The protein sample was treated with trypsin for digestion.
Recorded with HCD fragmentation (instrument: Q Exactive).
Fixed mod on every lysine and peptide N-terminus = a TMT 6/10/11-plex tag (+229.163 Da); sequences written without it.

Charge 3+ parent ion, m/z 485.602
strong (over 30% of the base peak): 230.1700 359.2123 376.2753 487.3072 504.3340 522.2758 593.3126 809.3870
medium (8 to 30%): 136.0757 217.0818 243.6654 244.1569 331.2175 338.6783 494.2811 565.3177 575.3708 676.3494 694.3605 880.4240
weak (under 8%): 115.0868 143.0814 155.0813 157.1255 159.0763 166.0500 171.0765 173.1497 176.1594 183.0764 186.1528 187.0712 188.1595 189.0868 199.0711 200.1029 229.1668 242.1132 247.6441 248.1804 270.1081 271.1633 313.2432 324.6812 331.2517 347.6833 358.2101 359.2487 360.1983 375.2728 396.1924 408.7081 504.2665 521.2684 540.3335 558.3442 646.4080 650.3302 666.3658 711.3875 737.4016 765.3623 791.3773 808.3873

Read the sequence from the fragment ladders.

The precursor sits at m/z 485.602 with charge 3+, so the neutral mass is 1453.784 Da.

The y series goes from the C-terminus, and its starting value is water plus a proton (19.018):
y1 376.2753: +357.2575 = K(+229.16)
y2 504.3340: +128.0587 = Q
y3 575.3708: +71.0368 = A
y4 646.4080: +71.0372 = A
Gap between the last y ion and the whole peptide (MH+): 808.38 = a stretch of undetermined residues

Here is the b series, read from the N-terminus and starting from a proton (1.007):
b1 359.2123: +358.2050 = E with the terminal +229.16
b2 522.2758: +163.0635 = Y
b3 593.3126: +71.0368 = A
b4 694.3605: +101.0479 = T
b5 809.3870: +115.0265 = D
b6 880.4240: +71.0370 = A
Last b ion to whole peptide (MH+, less water): 556.36 = a stretch of undetermined residues

The spectrum is assigned to EYATDAAQK, calculated mass 1453.782 Da.

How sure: firm
Peak labels:
  115.0868 int AA-CO
  136.0757 imm Y
  143.0814 int AA
  159.0763 int DA-CO
  187.0712 int DA
  189.0868 int TD-CO
  199.0711 int TD-H2O
  200.1029 int AQ
  217.0818 int TD
  230.1700 whole tag
  244.1569 y2-NH3²⁺
  331.2175 a1
  359.2123 b1
  359.2487 y1-NH3
  376.2753 y1
  487.3072 y2-NH3
  494.2811 a2
  504.2665 b2-H2O
  504.3340 y2
  522.2758 b2
  558.3442 y3-NH3
  565.3177 a3
  575.3708 y3
  593.3126 b3
  646.4080 y4
  666.3658 a4
  676.3494 b4-H2O
  694.3605 b4
  791.3773 b5-H2O
  809.3870 b5
  880.4240 b6